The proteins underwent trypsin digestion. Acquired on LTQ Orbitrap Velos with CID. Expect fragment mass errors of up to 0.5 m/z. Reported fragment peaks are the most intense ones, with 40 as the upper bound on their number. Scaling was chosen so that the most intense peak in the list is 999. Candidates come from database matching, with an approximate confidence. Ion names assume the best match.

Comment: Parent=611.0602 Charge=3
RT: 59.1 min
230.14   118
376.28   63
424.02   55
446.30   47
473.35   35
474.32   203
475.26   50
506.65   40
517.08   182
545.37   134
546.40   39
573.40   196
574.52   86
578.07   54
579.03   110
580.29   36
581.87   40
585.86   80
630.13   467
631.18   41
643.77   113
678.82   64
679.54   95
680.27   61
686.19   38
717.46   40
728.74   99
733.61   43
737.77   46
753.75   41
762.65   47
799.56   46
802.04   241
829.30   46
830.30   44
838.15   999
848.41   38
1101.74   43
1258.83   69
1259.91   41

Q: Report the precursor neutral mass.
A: Applying (m/z − 1.00728) × 3 yields 1830.159 Da.

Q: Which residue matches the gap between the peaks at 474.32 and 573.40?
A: They sit 99.08 apart, and that matches valine (V) (residue mass 99.07).

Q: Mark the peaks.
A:
y1 +K(+229.16)	376.28
y2 +K(+229.16)	733.61
y3^2+ +L	424.02
y4^2+ +V	473.35
y5^2+ +S	517.08
y6^2+ +E	581.87
y7 +P	1258.83
y7^2+	630.13
y8^2+ +V	679.54
b2 +(+229.16)-PF	474.32
b3 +V	573.40
b5 +PE	799.56
b9^2+	728.74
a2	446.30
a3	545.37
b2 13C	475.26
b3 13C	574.52
y7 13C	1259.91

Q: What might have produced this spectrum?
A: (+229.16)-PFVPESVLK(+229.16)K(+229.16) (prob. 0.99)

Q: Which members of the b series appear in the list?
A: b2, b3, b5 and b9.